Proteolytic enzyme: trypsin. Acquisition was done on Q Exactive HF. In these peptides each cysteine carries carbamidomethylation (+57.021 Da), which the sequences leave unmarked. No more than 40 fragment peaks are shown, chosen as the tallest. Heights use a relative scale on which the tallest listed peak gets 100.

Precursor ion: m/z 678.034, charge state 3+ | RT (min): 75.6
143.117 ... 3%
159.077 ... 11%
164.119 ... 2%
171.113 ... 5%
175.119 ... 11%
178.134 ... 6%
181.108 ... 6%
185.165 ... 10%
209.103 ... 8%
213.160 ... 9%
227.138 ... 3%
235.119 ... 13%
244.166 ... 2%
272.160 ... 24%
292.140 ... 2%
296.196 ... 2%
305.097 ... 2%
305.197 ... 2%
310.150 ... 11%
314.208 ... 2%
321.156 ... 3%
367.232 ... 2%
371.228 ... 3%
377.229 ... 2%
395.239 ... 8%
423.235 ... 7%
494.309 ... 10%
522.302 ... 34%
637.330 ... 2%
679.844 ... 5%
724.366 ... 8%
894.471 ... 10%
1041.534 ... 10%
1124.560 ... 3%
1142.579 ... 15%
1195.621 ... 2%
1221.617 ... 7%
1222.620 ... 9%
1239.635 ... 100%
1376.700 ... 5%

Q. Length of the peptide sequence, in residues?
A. Residues: 19.

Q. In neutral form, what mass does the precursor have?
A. By the relation M = (m/z − 1.00728) × 3, M is 2031.080 Da.

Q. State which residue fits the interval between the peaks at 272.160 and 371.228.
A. With a residue mass of 99.068, valine (V) matches the gap of 99.068.

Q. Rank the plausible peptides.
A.
1. TGIVLTAHPTFGLSDALYR 99%

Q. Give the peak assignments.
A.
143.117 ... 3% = int GI-CO
159.077 ... 11% = b2
164.119 ... 2% = ?
171.113 ... 5% = int GI
175.119 ... 11% = y1
178.134 ... 6% = ?
181.108 ... 6% = int AH-CO
185.165 ... 10% = int IV-CO
209.103 ... 8% = int AH
213.160 ... 9% = int IV
227.138 ... 3% = ?
235.119 ... 13% = int HP
244.166 ... 2% = a3
272.160 ... 24% = b3
292.140 ... 2% = int TAH-H2O
296.196 ... 2% = int VLT-H2O
305.097 ... 2% = ?
305.197 ... 2% = ?
310.150 ... 11% = int TAH
314.208 ... 2% = int VLT
321.156 ... 3% = y2-NH3
367.232 ... 2% = ?
371.228 ... 3% = b4
377.229 ... 2% = ?
395.239 ... 8% = ?
423.235 ... 7% = int LTAH
494.309 ... 10% = ?
522.302 ... 34% = y4
637.330 ... 2% = y5
679.844 ... 5% = y12-H2O(2+)
724.366 ... 8% = y6
894.471 ... 10% = y8
1041.534 ... 10% = y9
1124.560 ... 3% = ?
1142.579 ... 15% = y10
1195.621 ... 2% = ?
1221.617 ... 7% = y11-H2O
1222.620 ... 9% = y11-H2O isotope
1239.635 ... 100% = y11
1376.700 ... 5% = y12

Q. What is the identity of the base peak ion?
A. mz=1239.635; ion=y11; description=the last 11 residues (PTFGLSDALYR), charge 1+

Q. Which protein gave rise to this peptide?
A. Phosphoenolpyruvate carboxylase (SAMN04488557_3110, A0A1I7NRU6, Hyphomicrobium facile), residues 121 to 139; the same sequence is also encoded elsewhere (other genes: 1).

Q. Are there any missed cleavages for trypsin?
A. The peptide contains none.